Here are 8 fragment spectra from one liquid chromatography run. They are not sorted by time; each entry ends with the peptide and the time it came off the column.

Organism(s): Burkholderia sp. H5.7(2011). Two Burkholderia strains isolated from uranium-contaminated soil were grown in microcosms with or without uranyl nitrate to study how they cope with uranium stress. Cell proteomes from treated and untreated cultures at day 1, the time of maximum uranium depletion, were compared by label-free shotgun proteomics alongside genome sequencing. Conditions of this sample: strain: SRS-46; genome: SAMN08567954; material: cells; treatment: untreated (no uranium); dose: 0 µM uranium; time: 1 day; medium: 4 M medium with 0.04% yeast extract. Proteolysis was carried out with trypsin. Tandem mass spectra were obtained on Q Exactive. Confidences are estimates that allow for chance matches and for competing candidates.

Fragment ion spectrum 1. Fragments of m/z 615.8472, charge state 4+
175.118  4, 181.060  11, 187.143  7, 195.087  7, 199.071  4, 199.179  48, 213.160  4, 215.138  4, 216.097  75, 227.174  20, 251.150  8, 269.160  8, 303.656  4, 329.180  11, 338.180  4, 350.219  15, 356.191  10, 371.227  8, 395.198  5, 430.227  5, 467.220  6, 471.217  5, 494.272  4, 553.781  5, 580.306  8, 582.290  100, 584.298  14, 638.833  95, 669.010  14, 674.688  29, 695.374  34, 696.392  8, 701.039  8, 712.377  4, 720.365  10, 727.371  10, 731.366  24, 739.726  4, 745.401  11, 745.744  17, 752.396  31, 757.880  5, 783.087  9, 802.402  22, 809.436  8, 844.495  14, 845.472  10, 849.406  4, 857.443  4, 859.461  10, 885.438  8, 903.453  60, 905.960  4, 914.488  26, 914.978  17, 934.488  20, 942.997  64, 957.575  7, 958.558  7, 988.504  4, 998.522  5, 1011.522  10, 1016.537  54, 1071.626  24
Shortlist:
- LLVLHGPNLNLLGTREPEVYGR, probability 0.99
Marked peaks: 175.12 y1+ | 395.20 y3+ | 494.27 y4+ | 720.37 y6+ | 849.41 y7+ | 553.78 y9++ | 582.29 y10++ | 638.83 y11++ | 695.37 y12++ | 752.40 y13++ | 914.49 y16++ | 943.00 y17++ | 1011.52 y18++ | 674.69 y18+++ | 712.38 y19+++ | 745.40 y20+++ | 227.17 b2+ | 844.50 b8+ | 957.58 b9+ | 1071.63 b10+ | 857.44 y15-NH3++ | 905.96 y16-NH3++ | 934.49 y17-NH3++ | 199.18 a2+ | 195.09 HG internal | 213.16 LV internal | 251.15 LH internal | 350.22 VLH internal
Likely interfering peptide: SQLTAFLDSHL (2+, m/z 616.32): 216.10 b2+ | 269.16 y2+ | 329.18 b3+ | 356.19 y3+ | 430.23 b4+ | 471.22 y4+ | 584.30 y5+ | 731.37 y6+ | 802.40 y7+ | 903.45 y8+ | 1016.54 y9+
Eluted at 51.6 min

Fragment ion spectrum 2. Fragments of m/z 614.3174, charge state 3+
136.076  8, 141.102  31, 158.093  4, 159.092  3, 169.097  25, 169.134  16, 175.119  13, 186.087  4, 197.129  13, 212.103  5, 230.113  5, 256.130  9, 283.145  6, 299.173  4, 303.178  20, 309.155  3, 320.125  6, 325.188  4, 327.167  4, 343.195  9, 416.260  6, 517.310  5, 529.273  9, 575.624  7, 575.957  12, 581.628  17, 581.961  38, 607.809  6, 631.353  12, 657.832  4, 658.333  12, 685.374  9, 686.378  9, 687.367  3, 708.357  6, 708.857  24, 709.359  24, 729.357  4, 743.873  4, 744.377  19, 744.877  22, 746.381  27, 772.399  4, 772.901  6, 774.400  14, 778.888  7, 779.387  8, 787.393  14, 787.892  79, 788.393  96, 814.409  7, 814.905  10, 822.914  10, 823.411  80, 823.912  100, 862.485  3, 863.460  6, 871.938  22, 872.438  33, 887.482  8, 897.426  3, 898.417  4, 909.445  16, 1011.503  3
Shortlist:
- VPASATTWLNDRPEQR, probability 0.99
Marked peaks: 175.12 y1+ | 303.18 y2+ | 529.27 y4+ | 685.37 y5+ | 343.20 y5++ | 657.83 y10++ | 708.36 y11++ | 743.87 y12++ | 787.39 y13++ | 822.91 y14++ | 197.13 b2+ | 814.41 b8+ | 158.09 y1-NH3+ | 897.43 y7-NH3+ | 169.13 a2+ | 159.09 Imm-W
Eluted at 33.1 min

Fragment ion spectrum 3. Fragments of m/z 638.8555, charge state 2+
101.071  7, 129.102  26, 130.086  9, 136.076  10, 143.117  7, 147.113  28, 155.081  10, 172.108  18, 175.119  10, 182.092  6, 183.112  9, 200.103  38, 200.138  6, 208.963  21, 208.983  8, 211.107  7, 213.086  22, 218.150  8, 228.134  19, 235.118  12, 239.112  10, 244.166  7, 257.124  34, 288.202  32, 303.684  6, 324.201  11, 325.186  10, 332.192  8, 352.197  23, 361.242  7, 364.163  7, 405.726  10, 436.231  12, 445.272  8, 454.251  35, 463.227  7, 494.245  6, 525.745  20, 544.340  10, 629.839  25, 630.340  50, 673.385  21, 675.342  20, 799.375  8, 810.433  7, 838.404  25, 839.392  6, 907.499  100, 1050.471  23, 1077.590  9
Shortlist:
- QAGLPHEVLNAK, probability 0.99
Marked peaks: 147.11 y1+ | 218.15 y2+ | 332.19 y3+ | 445.27 y4+ | 544.34 y5+ | 673.39 y6+ | 810.43 y7+ | 405.73 y7++ | 907.50 y8+ | 454.25 y8++ | 1077.59 y10+ | 200.10 b2+ | 257.12 b3+ | 129.10 y1-H2O+ | 130.09 y1-NH3+ | 200.14 y2-H2O+ | 182.09 b2-H2O+ | 239.11 b3-H2O+ | 352.20 b4-H2O+ | 101.07 a1+ | 172.11 a2+ | 629.84 precursor-H2O++ | 630.34 precursor-NH3++ | 228.13 LN internal | 235.12 PH internal | 364.16 PHE internal | 463.23 PHEV internal
Eluted at 30.2 min

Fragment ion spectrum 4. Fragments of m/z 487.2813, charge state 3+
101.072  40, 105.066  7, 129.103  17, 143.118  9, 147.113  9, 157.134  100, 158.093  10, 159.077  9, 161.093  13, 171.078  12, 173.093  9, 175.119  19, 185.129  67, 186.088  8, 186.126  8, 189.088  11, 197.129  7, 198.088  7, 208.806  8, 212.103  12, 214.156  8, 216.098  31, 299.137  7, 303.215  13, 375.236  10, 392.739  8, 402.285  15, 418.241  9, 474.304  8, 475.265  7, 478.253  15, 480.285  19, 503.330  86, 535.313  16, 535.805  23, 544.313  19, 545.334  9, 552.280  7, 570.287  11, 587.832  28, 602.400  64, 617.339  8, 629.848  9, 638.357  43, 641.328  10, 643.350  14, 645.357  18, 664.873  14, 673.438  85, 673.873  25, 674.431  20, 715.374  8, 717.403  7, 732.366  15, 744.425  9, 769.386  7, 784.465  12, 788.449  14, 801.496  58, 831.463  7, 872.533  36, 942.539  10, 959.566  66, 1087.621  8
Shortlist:
- LATSQSAQAVTVRK, probability 0.99
Marked peaks: 147.11 y1+ | 303.22 y2+ | 402.29 y3+ | 503.33 y4+ | 602.40 y5+ | 673.44 y6+ | 801.50 y7+ | 872.53 y8+ | 959.57 y9+ | 480.29 y9++ | 1087.62 y10+ | 544.31 y10++ | 587.83 y11++ | 638.36 y12++ | 673.87 y13++ | 185.13 b2+ | 129.10 y1-H2O+ | 784.47 y7-NH3+ | 392.74 y7-NH3++ | 942.54 y9-NH3+ | 535.31 y10-H2O++ | 535.81 y10-NH3++ | 629.85 y12-NH3++ | 664.87 y13-H2O++ | 570.29 b6-H2O+ | 641.33 b7-H2O+ | 769.39 b8-H2O+ | 157.13 a2+ | 159.08 SA internal | 161.09 TS-CO internal | 171.08 TS-H2O internal | 173.09 AT internal | 189.09 TS internal | 198.09 SQ-H2O internal | 216.10 SQ internal | 101.07 Imm-Q
Eluted at 22.1 min

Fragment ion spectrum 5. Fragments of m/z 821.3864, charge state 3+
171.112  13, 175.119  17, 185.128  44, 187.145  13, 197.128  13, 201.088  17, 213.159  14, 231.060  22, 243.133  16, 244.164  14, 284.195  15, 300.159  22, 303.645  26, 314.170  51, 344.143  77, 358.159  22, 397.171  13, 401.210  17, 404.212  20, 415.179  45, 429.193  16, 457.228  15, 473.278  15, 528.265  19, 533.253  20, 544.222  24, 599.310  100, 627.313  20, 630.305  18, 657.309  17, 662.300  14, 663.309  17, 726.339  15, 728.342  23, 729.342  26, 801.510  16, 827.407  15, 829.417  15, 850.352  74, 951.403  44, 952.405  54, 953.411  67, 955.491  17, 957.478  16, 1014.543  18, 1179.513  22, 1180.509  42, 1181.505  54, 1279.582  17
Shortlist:
- DDLAELAVDELVDLTGMEEDAAK, probability 0.99
Marked peaks: 404.21 y4+ | 533.25 y5+ | 662.30 y6+ | 397.17 y7++ | 850.35 y8+ | 951.40 y9+ | 1179.51 y11+ | 231.06 b2+ | 344.14 b3+ | 415.18 b4+ | 544.22 b5+ | 657.31 b6+ | 728.34 b7+ | 827.41 b8+ | 284.20 LAV internal | 314.17 LAE internal | 358.16 DEL internal | 429.19 DLAE internal | 457.23 VDEL internal
Eluted at 63.7 min

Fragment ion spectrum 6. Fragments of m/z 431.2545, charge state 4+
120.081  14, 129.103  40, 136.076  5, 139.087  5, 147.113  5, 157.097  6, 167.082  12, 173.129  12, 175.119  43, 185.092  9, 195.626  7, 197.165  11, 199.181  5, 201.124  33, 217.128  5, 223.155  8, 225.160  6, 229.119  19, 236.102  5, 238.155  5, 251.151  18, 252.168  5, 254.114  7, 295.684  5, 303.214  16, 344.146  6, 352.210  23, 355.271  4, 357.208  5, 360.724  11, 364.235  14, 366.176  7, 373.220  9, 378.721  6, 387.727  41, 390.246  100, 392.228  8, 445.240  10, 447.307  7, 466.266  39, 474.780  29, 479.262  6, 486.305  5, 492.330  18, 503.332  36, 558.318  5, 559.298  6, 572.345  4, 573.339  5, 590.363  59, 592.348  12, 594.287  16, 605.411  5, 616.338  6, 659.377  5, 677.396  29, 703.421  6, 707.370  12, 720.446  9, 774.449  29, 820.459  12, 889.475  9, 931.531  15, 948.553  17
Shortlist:
- KIIHIDIDPSSISKR, probability 0.99
Marked peaks: 175.12 y1+ | 303.21 y2+ | 390.25 y3+ | 195.63 y3++ | 503.33 y4+ | 252.17 y4++ | 590.36 y5+ | 295.68 y5++ | 677.40 y6+ | 774.45 y7+ | 387.73 y7++ | 889.48 y8+ | 445.24 y8++ | 559.30 y10++ | 355.27 b3+ | 492.33 b4+ | 605.41 b5+ | 720.45 b6+ | 360.72 b6++ | 948.55 b8+ | 474.78 b8++ | 373.22 y3-NH3+ | 486.31 y4-NH3+ | 573.34 y5-NH3+ | 378.72 y7-H2O++ | 225.16 b2-NH3+ | 238.16 b4-NH3++ | 703.42 b6-NH3+ | 352.21 b6-NH3++ | 931.53 b8-NH3+ | 466.27 b8-NH3++ | 157.10 PS-CO internal | 167.08 PS-H2O internal | 173.13 SI-CO internal | 185.09 PS internal | 201.12 SI internal | 223.16 IH-CO internal | 229.12 ID internal | 251.15 IH internal | 344.15 DID internal | 364.24 IIH internal | 366.18 HID internal | 479.26 IHID internal
Eluted at 34.0 min

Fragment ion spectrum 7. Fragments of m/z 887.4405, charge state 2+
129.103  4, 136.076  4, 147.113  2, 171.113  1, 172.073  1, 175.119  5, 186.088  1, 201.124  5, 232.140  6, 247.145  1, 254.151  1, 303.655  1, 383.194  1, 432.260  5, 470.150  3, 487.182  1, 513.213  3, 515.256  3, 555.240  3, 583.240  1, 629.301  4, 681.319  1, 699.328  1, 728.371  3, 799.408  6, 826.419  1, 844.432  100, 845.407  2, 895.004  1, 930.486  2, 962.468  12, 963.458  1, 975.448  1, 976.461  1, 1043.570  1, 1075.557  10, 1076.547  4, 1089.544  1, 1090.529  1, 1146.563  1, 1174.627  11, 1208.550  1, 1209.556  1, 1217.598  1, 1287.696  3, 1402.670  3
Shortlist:
- GDANEIVIYAVNPADGR, probability 0.99
Marked peaks: 175.12 y1+ | 232.14 y2+ | 515.26 y5+ | 629.30 y6+ | 728.37 y7+ | 799.41 y8+ | 962.47 y9+ | 1075.56 y10+ | 1174.63 y11+ | 1287.70 y12+ | 487.18 b5+ | 699.33 b7+ | 470.15 b5-NH3+ | 583.24 b6-NH3+ | 681.32 b7-H2O+ | 136.08 Imm-Y
Eluted at 42.2 min

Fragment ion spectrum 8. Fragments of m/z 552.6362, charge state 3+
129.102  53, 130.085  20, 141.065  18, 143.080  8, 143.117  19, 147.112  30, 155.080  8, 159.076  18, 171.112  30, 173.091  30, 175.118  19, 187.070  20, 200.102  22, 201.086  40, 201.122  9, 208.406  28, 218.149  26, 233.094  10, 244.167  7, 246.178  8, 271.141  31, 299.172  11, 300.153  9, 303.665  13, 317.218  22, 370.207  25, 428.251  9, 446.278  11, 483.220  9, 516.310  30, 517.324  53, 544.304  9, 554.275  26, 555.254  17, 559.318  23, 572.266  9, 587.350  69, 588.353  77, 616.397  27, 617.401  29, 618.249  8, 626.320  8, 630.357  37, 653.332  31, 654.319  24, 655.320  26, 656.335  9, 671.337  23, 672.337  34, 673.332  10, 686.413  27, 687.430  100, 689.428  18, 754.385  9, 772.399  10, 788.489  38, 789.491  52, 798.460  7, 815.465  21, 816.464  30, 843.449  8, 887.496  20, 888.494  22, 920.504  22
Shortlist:
- EDKQAVVAEVAAQVAK, probability 0.99
Marked peaks: 147.11 y1+ | 218.15 y2+ | 317.22 y3+ | 516.31 y5+ | 587.35 y6+ | 686.41 y7+ | 815.47 y8+ | 572.27 b5+ | 671.34 b6+ | 129.10 y1-H2O+ | 130.09 y1-NH3+ | 201.12 y2-NH3+ | 428.25 y4-NH3+ | 483.22 b4-H2O+ | 653.33 b6-H2O+ | 654.32 b6-NH3+ | 271.14 AAQ internal | 299.17 QAV internal | 300.15 VAE internal | 370.21 VAAQ internal
Eluted at 38.0 min